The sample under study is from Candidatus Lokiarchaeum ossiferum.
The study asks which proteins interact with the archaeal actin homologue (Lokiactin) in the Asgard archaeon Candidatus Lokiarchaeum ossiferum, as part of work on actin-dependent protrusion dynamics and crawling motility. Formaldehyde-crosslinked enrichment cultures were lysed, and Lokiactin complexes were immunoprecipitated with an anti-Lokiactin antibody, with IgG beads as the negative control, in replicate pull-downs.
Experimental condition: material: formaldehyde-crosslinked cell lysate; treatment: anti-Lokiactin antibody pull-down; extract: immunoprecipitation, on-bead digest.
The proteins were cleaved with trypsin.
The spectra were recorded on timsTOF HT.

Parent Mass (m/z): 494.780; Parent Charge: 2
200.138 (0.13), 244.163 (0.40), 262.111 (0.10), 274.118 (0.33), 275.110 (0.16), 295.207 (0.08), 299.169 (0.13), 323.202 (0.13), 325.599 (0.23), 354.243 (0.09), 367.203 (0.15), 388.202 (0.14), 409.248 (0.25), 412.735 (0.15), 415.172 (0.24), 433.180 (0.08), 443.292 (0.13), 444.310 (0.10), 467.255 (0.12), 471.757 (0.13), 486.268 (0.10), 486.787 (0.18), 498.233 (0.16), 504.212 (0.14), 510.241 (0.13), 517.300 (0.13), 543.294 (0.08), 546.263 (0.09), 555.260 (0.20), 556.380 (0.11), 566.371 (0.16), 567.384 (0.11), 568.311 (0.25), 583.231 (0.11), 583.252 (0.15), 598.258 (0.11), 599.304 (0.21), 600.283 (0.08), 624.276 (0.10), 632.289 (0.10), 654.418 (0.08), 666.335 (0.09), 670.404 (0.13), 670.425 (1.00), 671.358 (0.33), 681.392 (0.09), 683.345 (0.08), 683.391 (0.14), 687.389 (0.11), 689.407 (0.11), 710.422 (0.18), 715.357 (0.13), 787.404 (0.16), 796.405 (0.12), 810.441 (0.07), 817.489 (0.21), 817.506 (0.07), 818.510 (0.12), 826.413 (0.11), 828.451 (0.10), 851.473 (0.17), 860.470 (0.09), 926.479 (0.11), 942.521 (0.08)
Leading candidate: GNFNIAKPK 99%
Modifications: none; Molecular formula: C45H73N13O12; Calculated mass: 987.5502 Da; Share of listed intensity explained: 29%; Backbone bonds with an ion: 5 of 8; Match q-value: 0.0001
Fragment annotation:
| m/z | ion |
|---|---|
| 244.163 | y2 |
| 299.169 | NIA internal |
| 409.248 | y7^2+ |
| 415.172 | b4-18 |
| 433.180 | b4 |
| 443.292 | y4 |
| 486.268 | precursor-17^2+ |
| 546.263 | b5 |
| 556.380 | y5 |
| 600.283 | b6-17 |
| 670.425 | y6 |
| 817.489 | y7 |